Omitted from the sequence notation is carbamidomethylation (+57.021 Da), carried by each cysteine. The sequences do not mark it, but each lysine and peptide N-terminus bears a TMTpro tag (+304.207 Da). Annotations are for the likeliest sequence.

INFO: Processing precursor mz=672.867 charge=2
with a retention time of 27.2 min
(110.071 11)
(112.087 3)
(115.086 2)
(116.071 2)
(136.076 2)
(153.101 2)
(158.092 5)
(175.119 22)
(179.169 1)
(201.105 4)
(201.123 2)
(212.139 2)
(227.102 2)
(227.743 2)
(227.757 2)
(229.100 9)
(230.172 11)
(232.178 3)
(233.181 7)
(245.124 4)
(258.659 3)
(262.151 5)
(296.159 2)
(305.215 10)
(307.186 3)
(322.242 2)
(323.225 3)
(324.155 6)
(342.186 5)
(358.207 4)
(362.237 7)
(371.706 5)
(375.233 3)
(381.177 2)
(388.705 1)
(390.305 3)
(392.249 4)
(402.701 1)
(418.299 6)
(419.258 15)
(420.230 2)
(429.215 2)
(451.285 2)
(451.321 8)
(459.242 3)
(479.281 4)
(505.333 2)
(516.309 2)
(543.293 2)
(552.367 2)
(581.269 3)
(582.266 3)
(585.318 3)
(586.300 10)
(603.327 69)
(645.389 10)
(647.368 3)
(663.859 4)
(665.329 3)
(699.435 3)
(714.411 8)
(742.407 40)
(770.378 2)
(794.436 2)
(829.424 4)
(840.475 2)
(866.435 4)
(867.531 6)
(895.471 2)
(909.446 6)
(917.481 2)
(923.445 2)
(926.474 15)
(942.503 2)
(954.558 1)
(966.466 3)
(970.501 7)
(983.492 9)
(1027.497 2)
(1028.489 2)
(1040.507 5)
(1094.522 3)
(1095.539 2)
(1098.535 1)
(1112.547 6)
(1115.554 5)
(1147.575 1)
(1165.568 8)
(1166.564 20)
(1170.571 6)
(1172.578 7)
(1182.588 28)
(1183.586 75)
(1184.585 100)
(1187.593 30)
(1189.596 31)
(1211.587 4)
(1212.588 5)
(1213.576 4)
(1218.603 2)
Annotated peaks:
112.087	imm(R-NH3)
158.092	y1-NH3
175.119	y1
245.124	y2-NH3
262.151	y2
305.215	whole tag
324.155	int(PPE)
342.186	int(PML)
358.207	y3-NH3
362.237	b1
375.233	y3
381.177	int(GPPE)
419.258	b2
429.215	int(PMLS)
516.309	b3
585.318	y5-H2O
586.300	y5-NH3
603.327	y5
663.859	precursor-H2O(2+)
665.329	int(PPEPML)
714.411	a5
742.407	b5
829.424	y7
909.446	y8-NH3
926.474	y8
942.503	a7
966.466	y9-NH3
970.501	b7
983.492	y9
Call: GGPPEPMLSR 99%
Formula: C52[13C]7H98N14[15N]2O17S; Share of listed intensity explained: 35%; Bond coverage: 7 of 9; From protein: Microtubule cross-linking factor 1 (MTCL1, Q9Y4B5); Species: Homo sapiens; Measured neutral mass: 1343.719 Da; Residues the ladder does not order: P4-E5, P6-M7
Another precursor seems to contribute: SSPAFTK [z=2] - y1 451.321, b2 479.281, y2 552.367, b4 647.368, y3 699.435, b5 794.436, y5 867.531, y6 954.558

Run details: Material from Homo sapiens was analysed. The proteins underwent trypsin digestion. How were the ions fragmented? By HCD.